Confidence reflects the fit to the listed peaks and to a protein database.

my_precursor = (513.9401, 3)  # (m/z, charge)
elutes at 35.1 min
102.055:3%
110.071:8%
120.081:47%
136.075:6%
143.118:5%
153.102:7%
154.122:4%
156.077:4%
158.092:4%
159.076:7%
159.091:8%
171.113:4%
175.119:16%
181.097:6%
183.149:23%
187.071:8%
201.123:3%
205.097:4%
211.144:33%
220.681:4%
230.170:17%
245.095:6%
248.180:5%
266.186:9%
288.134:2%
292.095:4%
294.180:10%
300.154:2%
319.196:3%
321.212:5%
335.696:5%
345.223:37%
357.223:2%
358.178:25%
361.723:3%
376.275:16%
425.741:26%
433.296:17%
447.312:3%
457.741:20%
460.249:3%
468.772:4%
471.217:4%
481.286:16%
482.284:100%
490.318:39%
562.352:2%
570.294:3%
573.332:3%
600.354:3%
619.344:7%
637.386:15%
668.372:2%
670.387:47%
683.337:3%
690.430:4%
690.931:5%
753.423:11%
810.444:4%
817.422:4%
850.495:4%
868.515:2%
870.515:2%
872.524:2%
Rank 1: DAISGM(ox)VGGVFGGK(tmt) - confident, 99%
Modifications: oxidation on M6 and a TMT 6/10/11-plex tag on K14
Error: +1.2 ppm
Bonds covered: 7 of 13
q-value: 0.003
Precursor neutral mass: 1538.798 Da
Residues the ladder does not order: D1-A2, S4-V7, G8-V10
Interpreted peaks: 120.081 (imm F), 159.076 (a2), 187.071 (b2), 230.170 (cleaved tag), 292.095 (internal-SGM(ox)), 300.154 (b3), 319.196 (y4++), 376.275 (y1), 433.296 (y2), 490.318 (y3), 637.386 (y4), 668.372 (y12-H2O++), 683.337 (b8-CH4SO), 850.495 (y7)

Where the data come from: Taxon: Oceanidesulfovibrio marinus. Sample details: run type: fraction series; strain: CS1; material: cells. The protease used was trypsin. MS2 spectra: HCD, acquired on Q Exactive Plus.